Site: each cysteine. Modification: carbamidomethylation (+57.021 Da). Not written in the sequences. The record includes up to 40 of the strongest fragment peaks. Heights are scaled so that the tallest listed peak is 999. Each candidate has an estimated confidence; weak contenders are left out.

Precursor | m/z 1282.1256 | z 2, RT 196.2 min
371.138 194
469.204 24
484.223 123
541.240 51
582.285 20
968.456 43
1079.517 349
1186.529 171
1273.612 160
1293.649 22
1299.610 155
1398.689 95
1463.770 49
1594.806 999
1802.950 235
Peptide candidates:
* CQ[Ammonia-loss]VLGENGKPVVLSMGCYGIGVSR	35%
Identified fragments: 1594.806 is y15 | 371.138 is b3 | 1186.529 is y11 | 1273.612 is p-NH3++ | 1299.610 is y12 | 484.223 is b4 | 1398.689 is y13 | 541.240 is b5 | 968.456 is y9

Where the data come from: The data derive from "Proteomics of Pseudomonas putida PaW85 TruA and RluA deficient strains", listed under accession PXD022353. The sample was taken from Pseudomonas putida KT2440. The sample: strain: PaW85 (KT2440 isogenic); material: whole cells; genotype: wild type; medium: M9 glucose + casamino acids; time: mid-log phase. The sample was digested using trypsin. MS used: LTQ Orbitrap XL.